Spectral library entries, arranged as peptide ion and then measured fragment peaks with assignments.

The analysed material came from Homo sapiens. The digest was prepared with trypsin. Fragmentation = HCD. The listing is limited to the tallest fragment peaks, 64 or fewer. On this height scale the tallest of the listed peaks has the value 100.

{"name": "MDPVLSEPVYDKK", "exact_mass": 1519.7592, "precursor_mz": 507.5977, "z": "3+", "mz_array": [110.073, 116.072, 120.083, 126.057, 127.051, 129.104, 130.088, 136.078, 141.104, 147.105, 147.115, 154.597, 159.093, 169.136, 174.061, 175.121, 183.115, 185.095, 185.167, 189.088, 197.131, 199.074, 201.072, 201.126, 202.056, 213.090, 217.083, 219.083, 226.122, 229.120, 244.133, 247.077, 250.992, 275.212, 299.513, 310.216, 312.159, 316.622, 324.233, 338.186, 375.215, 379.239, 390.239, 397.248, 415.206, 443.198, 457.213, 475.225, 526.292, 529.108, 553.305, 554.317, 603.323, 623.346, 637.862, 652.372, 701.336, 749.426, 816.366, 878.465, 913.417, 965.503, 1078.592, 1465.755], "intensity_array": [5, 2, 17, 3, 2, 51, 13, 27, 3, 2, 22, 2, 3, 100, 27, 5, 6, 15, 7, 3, 71, 4, 34, 15, 6, 19, 4, 35, 13, 3, 4, 35, 4, 35, 3, 23, 22, 3, 3, 16, 3, 5, 8, 4, 5, 4, 20, 20, 26, 4, 43, 13, 14, 6, 4, 14, 22, 56, 33, 6, 16, 36, 49, 5], "assignment": ["", "", "", "", "", "y1-H2O", "y1-NH3", "imm(Y)", "", "", "y1", "", "", "", "", "", "", "", "", "", "", "", "", "", "", "", "", "a2", "", "", "", "b2", "", "y2", "", "int PVL", "int DPV", "", "", "", "y6²⁺", "", "y3", "int PVLS", "a4", "b4", "", "int PVYD", "int PVLSE", "", "y4", "", "int PVYDK", "int PVLSEP", "y11²⁺", "y5", "", "y6", "", "y7", "", "y8", "y9", ""]}
Match confidence: 99%

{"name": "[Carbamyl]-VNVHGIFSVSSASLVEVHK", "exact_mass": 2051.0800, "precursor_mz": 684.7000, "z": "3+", "mz_array": [120.081, 129.103, 133.086, 136.076, 147.113, 169.134, 173.128, 175.119, 185.166, 187.108, 197.129, 201.124, 213.160, 235.144, 244.166, 249.160, 266.161, 284.172, 355.070, 359.028, 429.090, 440.224, 441.755, 494.269, 542.282, 557.331, 602.285, 611.350, 622.404, 640.414, 663.360, 724.438, 729.369, 739.487, 749.383, 752.906, 767.387, 772.179, 773.391, 782.391, 805.438, 806.416, 810.420, 811.468, 837.412, 860.478, 879.452, 882.497, 886.458, 895.477, 895.995, 896.492, 897.455, 968.485, 969.537, 978.510, 983.540, 1056.565, 1058.587, 1072.535, 1084.572, 1085.607, 1152.589, 1153.594], "intensity_array": [71, 32, 31, 95, 29, 12, 18, 29, 13, 13, 17, 11, 13, 42, 18, 14, 11, 41, 11, 16, 30, 27, 10, 13, 13, 34, 12, 48, 11, 14, 50, 14, 13, 12, 11, 40, 11, 12, 14, 15, 29, 11, 45, 98, 11, 12, 100, 31, 14, 14, 12, 16, 55, 15, 37, 37, 45, 56, 12, 11, 15, 12, 13, 13], "assignment": ["imm(F)", "y1-H2O", "", "", "y1", "", "int SL-CO", "", "int LV-CO", "int SV", "", "int SL", "int LV", "", "", "", "y2-H2O", "y2", "", "", "", "b8-H2O²⁺", "y8²⁺", "y4-H2O", "b10²⁺", "", "", "y5", "", "", "b6", "y6", "", "", "", "", "", "", "", "", "", "", "b7", "y7", "", "", "b8-H2O", "y8", "", "", "", "", "b8", "", "y9", "b9-H2O", "", "y10", "", "", "", "", "b11-H2O", "b11-H2O+i"]}
Match confidence: 99%

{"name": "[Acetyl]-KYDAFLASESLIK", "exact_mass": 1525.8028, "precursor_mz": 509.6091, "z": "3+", "mz_array": [102.055, 112.112, 120.081, 126.091, 129.102, 130.086, 133.086, 136.076, 147.113, 157.133, 159.076, 171.113, 173.128, 186.123, 187.144, 189.087, 199.144, 200.139, 201.123, 204.134, 209.128, 215.139, 217.082, 227.139, 228.097, 260.196, 286.103, 304.113, 317.218, 323.171, 334.139, 341.181, 350.134, 357.140, 373.280, 375.202, 399.187, 416.286, 417.196, 426.270, 431.192, 449.203, 454.265, 460.312, 470.225, 474.270, 488.237, 502.229, 520.240, 563.355, 589.355, 601.334, 639.313, 649.297, 667.307, 676.387, 676.439, 680.412, 729.413, 747.424, 751.448, 780.392, 790.482, 860.508], "intensity_array": [7, 19, 100, 8, 25, 16, 8, 10, 27, 7, 8, 8, 7, 6, 14, 8, 41, 7, 8, 32, 12, 6, 13, 19, 9, 18, 12, 11, 20, 17, 6, 28, 7, 6, 6, 11, 17, 9, 8, 11, 8, 7, 22, 19, 9, 8, 7, 6, 20, 14, 14, 12, 10, 14, 43, 49, 6, 6, 10, 54, 7, 14, 15, 8], "assignment": ["imm(E)", "", "imm(F)", "", "y1-H2O", "y1-NH3", "", "imm(Y)", "y1", "", "b2-NH3²⁺", "b1", "int SL-CO", "", "y3²⁺", "int SE-CO", "", "", "int SL", "", "", "", "int SE", "", "", "y2", "int SES-H2O", "int SES", "", "", "int DAF", "", "int YDA", "", "y3", "", "", "", "int SESL", "", "b3-H2O", "b3", "", "y4", "", "", "", "b4-H2O", "b4", "", "y5", "", "a5", "b5-H2O", "b5", "y6", "", "", "y7-H2O", "y7", "", "b6", "", "y8"]}
Match confidence: 99%